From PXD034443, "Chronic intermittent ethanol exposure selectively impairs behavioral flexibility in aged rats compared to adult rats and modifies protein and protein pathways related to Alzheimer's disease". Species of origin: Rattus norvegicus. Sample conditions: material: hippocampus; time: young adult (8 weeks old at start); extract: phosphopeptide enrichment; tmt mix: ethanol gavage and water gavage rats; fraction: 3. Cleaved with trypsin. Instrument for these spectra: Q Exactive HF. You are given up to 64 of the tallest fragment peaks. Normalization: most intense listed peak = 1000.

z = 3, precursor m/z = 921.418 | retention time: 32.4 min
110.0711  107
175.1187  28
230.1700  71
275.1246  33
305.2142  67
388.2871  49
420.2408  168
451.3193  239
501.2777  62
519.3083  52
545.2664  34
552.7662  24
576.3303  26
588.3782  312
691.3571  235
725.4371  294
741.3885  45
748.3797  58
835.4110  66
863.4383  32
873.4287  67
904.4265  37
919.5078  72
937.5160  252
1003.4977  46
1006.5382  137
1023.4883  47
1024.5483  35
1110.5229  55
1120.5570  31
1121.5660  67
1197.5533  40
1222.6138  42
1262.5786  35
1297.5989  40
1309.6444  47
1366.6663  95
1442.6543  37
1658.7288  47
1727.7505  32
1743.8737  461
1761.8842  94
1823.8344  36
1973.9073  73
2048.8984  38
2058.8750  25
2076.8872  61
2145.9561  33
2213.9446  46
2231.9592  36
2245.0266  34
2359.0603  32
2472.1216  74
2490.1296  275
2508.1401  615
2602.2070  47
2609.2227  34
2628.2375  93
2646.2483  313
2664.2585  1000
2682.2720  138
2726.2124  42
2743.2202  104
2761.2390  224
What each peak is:
y1+: 451.3193
y2+: 588.3782
y3+: 725.4371
y5+: 937.5160
y6++: 552.7662
b1+: 420.2408
b2+: 519.3083
b3+: 576.3303
b4+: 691.3571
b5+: 748.3797
b6+: 835.4110
b8+: 1023.4883
b9+: 1110.5229
b10+: 1197.5533
b13+: 1442.6543
b15+: 1658.7288
y5-H2O+: 919.5078
y6-H3PO4+: 1006.5382
y7-H3PO4+: 1121.5660
y8-H3PO4+: 1222.6138
y9-H3PO4+: 1309.6444
y10-H3PO4+: 1366.6663
y17-H3PO4+: 1973.9073
y19-H3PO4+: 2145.9561
y20-H3PO4+: 2245.0266
b7-H2O+: 904.4265
b16-H3PO4+: 1727.7505
b19-H3PO4+: 2076.8872
b20-H3PO4+: 2213.9446
Imm-H: 110.0711
intact tag: 305.2142
Candidate: [+304.2071]-DVGDGSSTSSTGSTDS[+79.9663]PDHHK[+304.2071] (high, 99%)
Modified residues: a TMTpro tag on the N-terminus, phosphorylation on S16 and a TMTpro tag on K21
Formula: C96[13C]14H175N28[15N]4O48P
Calculated mass: 2761.2325 Da
Intensity explained: 40%
Backbone bonds with an ion: 15 of 20
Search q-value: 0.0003
Organism: Rattus norvegicus
Neutral mass: 2761.232 Da
Order taken from the database: S7-T8, T11-S13, T14-D15, P17-D18